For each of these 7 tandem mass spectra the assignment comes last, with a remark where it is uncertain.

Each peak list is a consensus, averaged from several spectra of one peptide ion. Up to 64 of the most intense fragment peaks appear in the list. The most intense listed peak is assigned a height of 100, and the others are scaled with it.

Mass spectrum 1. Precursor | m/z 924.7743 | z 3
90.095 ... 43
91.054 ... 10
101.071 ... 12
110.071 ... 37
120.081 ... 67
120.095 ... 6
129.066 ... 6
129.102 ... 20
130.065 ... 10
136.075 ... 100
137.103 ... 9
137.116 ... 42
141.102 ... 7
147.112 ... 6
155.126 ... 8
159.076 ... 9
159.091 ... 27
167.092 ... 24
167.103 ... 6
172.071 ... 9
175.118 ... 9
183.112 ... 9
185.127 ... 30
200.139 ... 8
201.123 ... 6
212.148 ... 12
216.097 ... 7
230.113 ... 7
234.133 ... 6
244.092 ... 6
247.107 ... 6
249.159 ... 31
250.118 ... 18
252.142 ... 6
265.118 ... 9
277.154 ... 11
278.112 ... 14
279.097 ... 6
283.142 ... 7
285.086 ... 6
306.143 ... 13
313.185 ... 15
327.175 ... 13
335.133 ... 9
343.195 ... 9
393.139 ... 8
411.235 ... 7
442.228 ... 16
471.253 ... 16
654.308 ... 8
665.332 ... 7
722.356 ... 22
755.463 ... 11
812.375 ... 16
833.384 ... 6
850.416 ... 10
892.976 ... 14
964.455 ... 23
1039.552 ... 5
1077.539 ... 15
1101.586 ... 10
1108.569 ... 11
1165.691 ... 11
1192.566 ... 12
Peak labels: b2 +LY 277.154, y14-17^2+ 833.384, b12-18^2+ 665.332, a2 249.159, int. YGN 335.133, immonium Q 101.071, immonium H 110.071, immonium Y 136.075, immonium W 159.091
Hits:
* LYGNLDK[+57.0215]TQADAWDINQGH[+57.0215]QSAR[+57.0215] [30%]
* QDIESNLQYDAGDKGIYRHYMQK [10%]
* LYGNLDKTQADAWD[+57.0215]INQGH[+57.0215]QSAR[+57.0215] [5%]
* LYGNLDKTQAD[+57.0215]AWDINQGH[+57.0215]QSAR[+57.0215] [5%]

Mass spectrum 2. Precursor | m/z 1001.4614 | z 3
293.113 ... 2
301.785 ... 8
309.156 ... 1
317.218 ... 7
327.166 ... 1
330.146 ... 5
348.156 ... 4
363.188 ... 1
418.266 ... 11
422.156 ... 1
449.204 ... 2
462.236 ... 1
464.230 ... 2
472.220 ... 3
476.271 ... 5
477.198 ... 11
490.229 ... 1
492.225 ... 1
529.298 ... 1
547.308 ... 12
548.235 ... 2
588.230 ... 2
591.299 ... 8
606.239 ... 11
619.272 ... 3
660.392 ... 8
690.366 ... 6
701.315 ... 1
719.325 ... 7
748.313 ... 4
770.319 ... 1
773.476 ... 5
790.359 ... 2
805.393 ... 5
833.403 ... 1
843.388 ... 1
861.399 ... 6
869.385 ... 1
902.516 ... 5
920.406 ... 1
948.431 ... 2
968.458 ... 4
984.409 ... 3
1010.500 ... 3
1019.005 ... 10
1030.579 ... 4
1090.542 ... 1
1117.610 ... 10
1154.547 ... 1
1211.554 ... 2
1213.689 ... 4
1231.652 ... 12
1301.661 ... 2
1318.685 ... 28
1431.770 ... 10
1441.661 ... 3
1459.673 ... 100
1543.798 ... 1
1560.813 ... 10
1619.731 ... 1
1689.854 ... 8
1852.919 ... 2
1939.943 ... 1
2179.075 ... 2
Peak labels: y3 +GIK 317.218, y4 +T 418.266, y5 +E 547.308, y6 +L 660.392, y7 +L 773.476, y8 +E 902.516, y9 +Q 1030.579, y10 +S 1117.610, y11 +N 1231.652, y12 +S 1318.685, y13 +L 1431.770, y14 +E 1560.813, y15 +E 1689.854, y16 +Y 1852.919, b4 588.230, y5-18 529.298, y12-17 1301.661, y14-17 1543.798, b7-17 869.385, int. NSQ 330.146, int. YEE 422.156
Hits:
* WAIH[+79.9663]RAAPS[+79.9663]YEELSNSQELLETGIK [55%]
* WAIH[+79.9663]RAAPSY[+79.9663]EELSNSQELLETGIK [45%]

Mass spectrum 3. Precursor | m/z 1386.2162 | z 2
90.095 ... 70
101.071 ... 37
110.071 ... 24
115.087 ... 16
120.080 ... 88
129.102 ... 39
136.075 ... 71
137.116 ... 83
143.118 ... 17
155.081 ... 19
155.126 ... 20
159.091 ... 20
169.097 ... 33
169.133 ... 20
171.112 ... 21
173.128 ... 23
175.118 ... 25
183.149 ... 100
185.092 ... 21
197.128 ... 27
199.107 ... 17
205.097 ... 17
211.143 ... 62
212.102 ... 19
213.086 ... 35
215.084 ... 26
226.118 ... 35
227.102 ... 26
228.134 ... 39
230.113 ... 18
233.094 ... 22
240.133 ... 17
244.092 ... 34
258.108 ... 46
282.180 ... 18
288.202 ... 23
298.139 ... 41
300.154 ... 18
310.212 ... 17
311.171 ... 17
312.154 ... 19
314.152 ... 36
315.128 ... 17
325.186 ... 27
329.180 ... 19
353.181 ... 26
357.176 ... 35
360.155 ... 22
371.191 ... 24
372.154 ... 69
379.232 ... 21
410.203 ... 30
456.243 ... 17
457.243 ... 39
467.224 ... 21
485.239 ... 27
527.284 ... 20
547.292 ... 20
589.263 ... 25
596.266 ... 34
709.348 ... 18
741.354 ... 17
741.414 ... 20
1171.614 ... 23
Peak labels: y4 456.243, y5 +A 527.284, y7 +TL 741.414, y11 1171.614, b2 +MT 233.094, b5 +VQE 589.263, b2-18 215.084, b3-18 314.152, a2 205.097, immonium Q 101.071, immonium F 120.080
Hits:
* MTVQELSK[+8.0142]EGFSALASTIETLAAAER[+10.0083] [60%]

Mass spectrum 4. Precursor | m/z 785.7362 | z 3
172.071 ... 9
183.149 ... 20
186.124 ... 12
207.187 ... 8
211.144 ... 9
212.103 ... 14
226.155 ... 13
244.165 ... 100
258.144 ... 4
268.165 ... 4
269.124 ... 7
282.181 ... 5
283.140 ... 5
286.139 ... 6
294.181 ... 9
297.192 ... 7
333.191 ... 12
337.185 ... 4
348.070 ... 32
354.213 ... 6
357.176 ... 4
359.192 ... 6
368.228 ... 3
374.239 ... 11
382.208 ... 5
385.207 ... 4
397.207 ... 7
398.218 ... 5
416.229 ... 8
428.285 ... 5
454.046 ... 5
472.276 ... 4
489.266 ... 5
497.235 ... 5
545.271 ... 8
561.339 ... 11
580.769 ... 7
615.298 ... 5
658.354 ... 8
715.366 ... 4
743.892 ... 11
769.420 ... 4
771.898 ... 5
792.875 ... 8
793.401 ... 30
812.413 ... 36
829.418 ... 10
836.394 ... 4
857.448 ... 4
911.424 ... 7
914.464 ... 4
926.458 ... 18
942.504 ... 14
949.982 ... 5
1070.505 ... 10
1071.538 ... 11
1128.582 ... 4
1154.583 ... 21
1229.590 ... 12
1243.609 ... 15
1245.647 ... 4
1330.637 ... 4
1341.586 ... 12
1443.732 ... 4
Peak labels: y4 374.239, y5 +D 489.266, y7 +PE 715.366, y8 +P 812.413, y9 +N 926.458, b2 +[+57.0215]-GG 172.071, b3 +P 269.124, b4 +L 382.208, y16-17^2+ 857.448, a4 354.213
Hits:
* [+57.0215]-GGPLADGIVITPS[+57.0215]HNPPEDGGIK [80%]
* GGPLADGIVITPS[+57.0215]H[+57.0215]NPPEDGGIK [5%]

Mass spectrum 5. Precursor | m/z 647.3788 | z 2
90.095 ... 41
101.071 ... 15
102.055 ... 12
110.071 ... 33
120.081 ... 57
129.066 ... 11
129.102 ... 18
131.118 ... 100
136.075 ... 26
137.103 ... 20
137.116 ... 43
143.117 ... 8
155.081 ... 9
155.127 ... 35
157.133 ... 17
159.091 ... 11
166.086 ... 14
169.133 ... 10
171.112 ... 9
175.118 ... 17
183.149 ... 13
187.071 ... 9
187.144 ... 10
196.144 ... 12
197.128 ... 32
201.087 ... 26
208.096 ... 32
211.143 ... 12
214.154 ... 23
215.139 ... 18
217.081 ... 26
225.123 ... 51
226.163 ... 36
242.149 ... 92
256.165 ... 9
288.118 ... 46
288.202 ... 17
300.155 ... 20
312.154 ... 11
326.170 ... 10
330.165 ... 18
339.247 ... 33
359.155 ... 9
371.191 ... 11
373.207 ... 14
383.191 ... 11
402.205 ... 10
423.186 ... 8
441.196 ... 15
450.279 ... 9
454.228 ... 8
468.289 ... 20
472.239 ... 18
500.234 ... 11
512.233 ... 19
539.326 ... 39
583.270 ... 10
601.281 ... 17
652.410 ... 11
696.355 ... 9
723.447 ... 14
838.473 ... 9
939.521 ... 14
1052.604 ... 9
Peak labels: y1 +K[+8.0142] 155.127, y2 +A 226.163, y3 +L 339.247, y4 +E 468.289, y5 +A 539.326, y6 +I 652.410, y7 +A 723.447, y8 +D 838.473, y9 +T 939.521, y10 +L 1052.604, b2 +IQ 242.149, y1-18 137.116, y4-18 450.279, b2-17 225.123, a2 214.154, int. AIA 256.165, int. TDA 288.118, int. DAI 300.155, int. LTD-18 312.154, int. LTD 330.165, int. DAIA 371.191, immonium Q 101.071, immonium E 102.055
Hits:
* IQLTDAIAELAK[+8.0142] [99%]

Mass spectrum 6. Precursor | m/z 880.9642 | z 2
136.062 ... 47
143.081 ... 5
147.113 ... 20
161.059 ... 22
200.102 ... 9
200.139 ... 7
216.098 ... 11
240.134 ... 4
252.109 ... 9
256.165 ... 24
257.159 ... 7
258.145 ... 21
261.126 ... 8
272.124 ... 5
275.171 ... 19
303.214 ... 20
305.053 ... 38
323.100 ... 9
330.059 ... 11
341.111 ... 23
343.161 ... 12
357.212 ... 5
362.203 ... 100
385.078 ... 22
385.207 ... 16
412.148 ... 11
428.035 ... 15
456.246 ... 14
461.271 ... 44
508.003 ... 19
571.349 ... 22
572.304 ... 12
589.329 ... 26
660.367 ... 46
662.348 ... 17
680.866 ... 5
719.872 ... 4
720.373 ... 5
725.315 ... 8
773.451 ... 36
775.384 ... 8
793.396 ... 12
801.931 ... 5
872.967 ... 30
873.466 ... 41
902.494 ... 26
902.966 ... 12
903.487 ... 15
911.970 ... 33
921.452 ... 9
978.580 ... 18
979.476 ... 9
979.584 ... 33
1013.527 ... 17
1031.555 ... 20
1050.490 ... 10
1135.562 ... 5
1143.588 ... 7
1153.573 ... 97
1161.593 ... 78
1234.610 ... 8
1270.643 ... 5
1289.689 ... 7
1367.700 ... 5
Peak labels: y1 +K 147.113, y2 +Q 275.171, y3 +S 362.203, y4 +V 461.271, y5 +Q 589.329, y6 +A 660.367, y7 +L 773.451, y8 +E 902.494, b2 +AA 143.081, b3 +I 256.165, b4 +E 385.207, b5 +A 456.246, y2-18 257.159, y2-17 258.145, y5-17 572.304, y9-17 1013.527, a4 357.212, y8 isotope 903.487
Hits:
* AAIEAKM[+15.9949]QELAQVSQK [99%]

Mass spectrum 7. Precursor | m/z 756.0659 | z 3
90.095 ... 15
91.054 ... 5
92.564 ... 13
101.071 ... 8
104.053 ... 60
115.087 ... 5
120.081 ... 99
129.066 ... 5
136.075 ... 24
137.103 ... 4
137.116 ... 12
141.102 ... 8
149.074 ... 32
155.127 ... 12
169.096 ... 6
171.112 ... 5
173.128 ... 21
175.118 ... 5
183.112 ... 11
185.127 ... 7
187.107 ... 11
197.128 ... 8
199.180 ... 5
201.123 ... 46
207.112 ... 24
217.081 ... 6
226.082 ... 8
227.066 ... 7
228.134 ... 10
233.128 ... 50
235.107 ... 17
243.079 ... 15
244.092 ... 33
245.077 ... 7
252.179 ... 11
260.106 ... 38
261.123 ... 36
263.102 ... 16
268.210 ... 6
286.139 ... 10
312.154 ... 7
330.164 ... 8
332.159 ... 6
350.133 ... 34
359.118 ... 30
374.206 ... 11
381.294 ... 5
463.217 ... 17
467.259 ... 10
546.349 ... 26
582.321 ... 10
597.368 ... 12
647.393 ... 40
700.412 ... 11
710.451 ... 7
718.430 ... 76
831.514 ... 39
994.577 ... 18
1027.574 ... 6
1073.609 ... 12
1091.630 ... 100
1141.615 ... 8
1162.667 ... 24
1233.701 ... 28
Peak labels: y1 +K[+8.0142] 155.127, y2 +P 252.179, y5 +GAR[+10.0083] 546.349, y6 +T 647.393, y7 +A 718.430, y8 +I 831.514, y9 +Y 994.577, y10 +P 1091.630, y11 +A 1162.667, y12 +A 1233.701, b2 +LS 201.123, b4 +FD 463.217, y1-18 137.116, b2-18 183.112, a2 173.128, int. GA-28 101.071, int. GA 129.066, int. AP-28 141.102, int. AP 169.096, int. VA 171.112, int. IA 185.127, int. SF-28 207.112, int. ED-28 217.081, int. NE-18 226.082, int. ED-18 227.066, int. IN 228.134, int. PY-28 233.128, int. SF 235.107, int. NE 244.092, int. ED 245.077, int. PY 261.123, int. FD 263.102, int. DVA 286.139, int. APY 332.159, int. SFD 350.133, int. NED 359.118, int. PYI 374.206, immonium F 120.081, immonium Y 136.075
Hits:
* LSFDINEDVAAPYIATGAR[+10.0083]PK[+8.0142] [99%]

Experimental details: The sample is from Escherichia coli. Fragmentation mode: HCD.